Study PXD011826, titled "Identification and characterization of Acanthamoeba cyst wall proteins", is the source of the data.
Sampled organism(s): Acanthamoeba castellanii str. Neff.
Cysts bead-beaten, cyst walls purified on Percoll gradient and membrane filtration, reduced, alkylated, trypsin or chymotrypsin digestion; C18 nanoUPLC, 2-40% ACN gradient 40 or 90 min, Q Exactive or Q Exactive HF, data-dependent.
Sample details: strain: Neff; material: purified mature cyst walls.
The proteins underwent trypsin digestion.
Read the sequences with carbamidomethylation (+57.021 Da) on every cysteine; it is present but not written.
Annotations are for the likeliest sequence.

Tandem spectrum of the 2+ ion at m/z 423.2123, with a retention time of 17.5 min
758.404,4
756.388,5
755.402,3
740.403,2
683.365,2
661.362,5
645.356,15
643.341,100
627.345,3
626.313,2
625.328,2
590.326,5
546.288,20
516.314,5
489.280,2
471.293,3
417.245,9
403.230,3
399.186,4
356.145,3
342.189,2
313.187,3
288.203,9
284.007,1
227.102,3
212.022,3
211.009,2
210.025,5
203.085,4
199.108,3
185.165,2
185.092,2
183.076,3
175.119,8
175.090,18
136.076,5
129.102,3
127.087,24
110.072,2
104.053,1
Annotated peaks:
175.119: y1 +R
288.203: y2 +I
417.245: y3 +E
546.288: y4 +E
643.341: y5 +P
203.085: b2 +AM
625.328: y5-H2O
626.313: y5-NH3
175.090: a2
199.108: internal PE-CO
227.102: internal PE
356.145: internal PEE
104.053: immonium M
Best match: AMPEEIR (prob. 0.99)
Elemental formula: C35H60N10O12S | Monoisotopic mass: 844.4113 Da | Intensity explained: 61% | Bonds covered: 5 of 6 | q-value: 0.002 | Measured neutral mass: 844.410 Da | Order not fixed by the main ion series: A1-M2